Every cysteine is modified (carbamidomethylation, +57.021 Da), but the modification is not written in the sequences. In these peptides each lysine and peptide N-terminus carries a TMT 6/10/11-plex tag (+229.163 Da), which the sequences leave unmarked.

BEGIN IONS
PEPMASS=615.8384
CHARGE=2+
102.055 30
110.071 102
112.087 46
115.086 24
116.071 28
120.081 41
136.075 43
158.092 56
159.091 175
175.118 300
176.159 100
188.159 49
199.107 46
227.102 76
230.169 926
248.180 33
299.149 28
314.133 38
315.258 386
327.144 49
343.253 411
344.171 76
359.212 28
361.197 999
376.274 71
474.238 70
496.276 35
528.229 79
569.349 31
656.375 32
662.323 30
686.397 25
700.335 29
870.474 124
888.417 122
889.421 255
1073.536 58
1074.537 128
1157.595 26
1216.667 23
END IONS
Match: IPESVDWR
Confidence: very high, 99%
Modified residues: only the fixed ones; Bond coverage: 5 of 7; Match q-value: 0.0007; Neutral mass: 1229.662 Da
Annotated peaks: E immonium 102.055 | R-NH3 immonium 112.087 | y1-NH3 158.092 | W immonium 159.091 | y1 175.118 | int(PE-CO) 199.107 | int(PE) 227.102 | intact tag 230.169 | int(PES) 314.133 | a1 315.258 | b1 343.253 | y2-NH3 344.171 | y2 361.197 | int(PESVD) 528.229 | b3 569.349 | b4 656.375 | y5 662.323 | b6 870.474 | y7 888.417

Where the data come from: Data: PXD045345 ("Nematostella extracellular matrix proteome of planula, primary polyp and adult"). Source organism: Nematostella vectensis. Experimental condition: material: decellularized mesoglea (extracellular matrix). The peptides come from proteins digested with trypsin. Tandem mass spectra were obtained on Q Exactive.